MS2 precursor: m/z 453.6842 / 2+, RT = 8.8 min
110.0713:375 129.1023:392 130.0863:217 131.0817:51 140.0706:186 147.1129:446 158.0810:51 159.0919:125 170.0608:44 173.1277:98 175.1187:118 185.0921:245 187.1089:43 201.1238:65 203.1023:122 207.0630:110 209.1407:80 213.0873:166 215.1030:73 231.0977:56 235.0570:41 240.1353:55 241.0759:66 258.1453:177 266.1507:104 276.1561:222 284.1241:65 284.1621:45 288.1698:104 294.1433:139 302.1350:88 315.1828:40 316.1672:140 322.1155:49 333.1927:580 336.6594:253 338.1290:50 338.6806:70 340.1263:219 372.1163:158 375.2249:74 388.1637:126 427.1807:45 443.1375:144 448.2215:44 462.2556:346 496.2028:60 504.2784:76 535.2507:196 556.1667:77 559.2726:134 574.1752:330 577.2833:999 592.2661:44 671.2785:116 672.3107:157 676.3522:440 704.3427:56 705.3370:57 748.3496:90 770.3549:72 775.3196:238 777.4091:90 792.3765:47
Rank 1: MCHSDWK
Certainty: 99%
Modifications: none
Elemental formula: C38H55N11O11S2
Mass error: +1.6 ppm
Source protein: Collagen alpha-1(I) chain (Col1a1, P11087)
Position in protein: 1253-1259
Organism: Mus musculus
Residues whose order the peaks leave open: none
Peak assignments: 110.0713 = immonium H, 129.1023 = y1-H2O, 130.0863 = y1-NH3, 147.1129 = y1, 159.0919 = immonium W, 207.0630 = a2, 235.0570 = b2, 315.1828 = y2-H2O, 316.1672 = y2-NH3, 322.1155 = internal HSD-H2O, 333.1927 = y2, 336.6594 = y5(2+), 340.1263 = internal HSD, 372.1163 = b3, 388.1637 = y6(2+), 443.1375 = internal CHSD, 448.2215 = y3, 535.2507 = y4, 556.1667 = b5-H2O, 574.1752 = b5, 672.3107 = y5, 775.3196 = y6

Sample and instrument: This sample is of Mus musculus origin. Sample details: material: primary myoblasts; genotype: floxed control (Tnf flox); time: 2 days differentiation; extract: nuclear protein fraction. Digestion of the proteins employed trypsin. How were the spectra acquired? On Orbitrap Exploris 480, using HCD.